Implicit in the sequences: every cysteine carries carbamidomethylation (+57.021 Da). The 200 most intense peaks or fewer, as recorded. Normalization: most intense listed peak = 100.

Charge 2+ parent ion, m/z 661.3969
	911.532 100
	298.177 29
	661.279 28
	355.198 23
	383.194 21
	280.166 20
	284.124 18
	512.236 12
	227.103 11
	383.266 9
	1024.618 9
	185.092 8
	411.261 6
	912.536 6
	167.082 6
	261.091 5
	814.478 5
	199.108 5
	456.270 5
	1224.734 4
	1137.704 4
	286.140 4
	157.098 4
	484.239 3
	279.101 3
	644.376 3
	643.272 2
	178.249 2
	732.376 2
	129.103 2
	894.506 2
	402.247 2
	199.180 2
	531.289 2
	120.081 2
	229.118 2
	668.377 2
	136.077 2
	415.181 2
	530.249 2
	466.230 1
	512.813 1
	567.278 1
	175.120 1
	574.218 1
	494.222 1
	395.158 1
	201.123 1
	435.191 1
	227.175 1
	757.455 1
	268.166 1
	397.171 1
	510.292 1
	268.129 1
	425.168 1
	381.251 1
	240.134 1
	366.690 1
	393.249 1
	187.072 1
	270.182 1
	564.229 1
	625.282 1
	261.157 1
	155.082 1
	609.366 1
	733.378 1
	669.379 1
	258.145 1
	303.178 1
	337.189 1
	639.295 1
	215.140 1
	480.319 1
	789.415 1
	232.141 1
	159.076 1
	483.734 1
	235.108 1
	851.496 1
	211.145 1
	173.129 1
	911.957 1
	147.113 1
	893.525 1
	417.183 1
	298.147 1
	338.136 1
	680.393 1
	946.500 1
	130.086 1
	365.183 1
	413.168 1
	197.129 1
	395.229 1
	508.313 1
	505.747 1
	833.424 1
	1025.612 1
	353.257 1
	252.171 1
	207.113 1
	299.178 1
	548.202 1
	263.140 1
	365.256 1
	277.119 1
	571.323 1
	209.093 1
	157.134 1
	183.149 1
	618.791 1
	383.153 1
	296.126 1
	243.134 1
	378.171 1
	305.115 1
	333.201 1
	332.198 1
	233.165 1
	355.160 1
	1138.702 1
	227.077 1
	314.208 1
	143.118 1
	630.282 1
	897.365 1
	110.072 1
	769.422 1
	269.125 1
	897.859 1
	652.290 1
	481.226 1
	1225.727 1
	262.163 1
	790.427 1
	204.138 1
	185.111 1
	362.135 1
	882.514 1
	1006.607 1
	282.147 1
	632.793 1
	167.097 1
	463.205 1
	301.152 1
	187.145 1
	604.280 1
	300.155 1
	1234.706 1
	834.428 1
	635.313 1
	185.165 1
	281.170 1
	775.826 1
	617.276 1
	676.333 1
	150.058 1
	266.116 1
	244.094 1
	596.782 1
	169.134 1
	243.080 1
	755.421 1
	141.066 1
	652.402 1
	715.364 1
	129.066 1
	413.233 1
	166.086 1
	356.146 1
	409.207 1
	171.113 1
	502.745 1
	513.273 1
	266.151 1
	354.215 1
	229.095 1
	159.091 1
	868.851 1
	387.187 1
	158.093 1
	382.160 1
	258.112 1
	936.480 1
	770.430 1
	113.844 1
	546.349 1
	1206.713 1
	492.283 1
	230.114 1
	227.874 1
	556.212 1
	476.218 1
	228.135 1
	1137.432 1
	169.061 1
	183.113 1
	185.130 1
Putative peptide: PSLLPGLLEVAGR
Match probability: 99%
PTMs: none
Chemical formula: C60H104N16O17
Calculated mass: 1320.7765 Da
Error: +2.0 ppm
Explained intensity: 55%
Backbone bonds with an ion: 12 of 12
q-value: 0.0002
Stretches of unproven order: none
Fragment annotation: int. AG at 129.07 | int. GL-CO at 143.12 | int. PG at 155.08 | a2 at 157.10 | y1-NH3 at 158.09 | b2-H2O at 167.08 | int. GL at 171.11 | int. SL-CO at 173.13 | y1 at 175.12 | int. SL-H2O at 183.11 | int. LP-CO at 183.15 | b2 at 185.09 | int. LL-CO at 199.18 | int. SL at 201.12 | int. LP at 211.15 | int. LE-CO at 215.14 | int. LL at 227.18 | int. VAG at 228.14 | int. EV at 229.12 | y2 at 232.14 | int. LE at 243.13 | int. LPG at 268.17 | a3 at 270.18 | b3-H2O at 280.17 | b3-H2O 13C at 281.17 | int. EVA-H2O at 282.15 | b3 at 298.18 | b3 13C at 299.18 | int. EVA at 300.16 | y3 at 303.18 | int. SLL at 314.21 | int. LLPG at 381.25 | a4 at 383.27 | b4-H2O at 393.25 | y4 at 402.25 | b4 at 411.26 | y9²⁺ at 456.27 | a5 at 480.32 | b5 at 508.31 | int. PGLLE at 510.29 | y10²⁺ at 512.81 | y5-H2O at 513.27 | y5 at 531.29 | int. PGLLEV at 609.37 | y6 at 644.38 | y7 at 757.46 | y8 at 814.48 | y9-H2O at 893.53 | y9-NH3 at 894.51 | y9 at 911.53 | y9 13C at 912.54 | y10-H2O at 1006.61 | y10 at 1024.62 | y11 at 1137.70 | y11 13C at 1138.70 | y12-H2O at 1206.71 | y12 at 1224.73 | y12 13C at 1225.73

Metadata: The sample was taken from Moorella thermoacetica ATCC 39073. Recorded for this sample: strain: ATCC 39073. The enzyme used for digestion was trypsin. Acquired on Orbitrap Fusion Lumos with HCD.